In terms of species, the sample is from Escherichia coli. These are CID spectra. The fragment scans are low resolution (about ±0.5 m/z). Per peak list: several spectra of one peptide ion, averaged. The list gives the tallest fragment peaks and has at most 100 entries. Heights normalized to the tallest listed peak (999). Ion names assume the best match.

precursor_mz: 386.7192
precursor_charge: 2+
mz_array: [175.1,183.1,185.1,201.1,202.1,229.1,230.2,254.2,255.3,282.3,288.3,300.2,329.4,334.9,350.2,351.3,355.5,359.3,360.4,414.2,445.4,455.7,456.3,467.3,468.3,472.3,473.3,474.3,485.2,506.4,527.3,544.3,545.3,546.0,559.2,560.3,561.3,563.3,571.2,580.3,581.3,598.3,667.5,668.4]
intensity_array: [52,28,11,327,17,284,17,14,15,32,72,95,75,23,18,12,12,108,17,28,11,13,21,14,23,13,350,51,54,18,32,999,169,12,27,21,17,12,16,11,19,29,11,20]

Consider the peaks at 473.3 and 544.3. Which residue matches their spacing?
For a gap of 71.0, the match is alanine (A), with residue mass 71.0.

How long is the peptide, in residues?
7 amino acid residues.

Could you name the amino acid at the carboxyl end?
Arginine (R)

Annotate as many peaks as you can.
y1 = 175.1, y2 = 288.3, y3 = 359.3, y4 = 473.3, y5 = 544.3, y6 2+ = 329.4, b2 = 229.1, b3 = 300.2, b4 = 414.2, b5 = 485.2, b6 = 598.3, y4-NH3 = 456.3, y5-NH3 = 527.3, b5-NH3 = 468.3, a2 = 201.1, y3 M+1 = 360.4, y4 M+1 = 474.3, y5 M+1 = 545.3

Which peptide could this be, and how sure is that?
DLANAIR - 99%

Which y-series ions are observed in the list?
y1, y2, y3, y4, y5 and y6.

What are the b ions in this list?
b2, b3, b4, b5 and b6.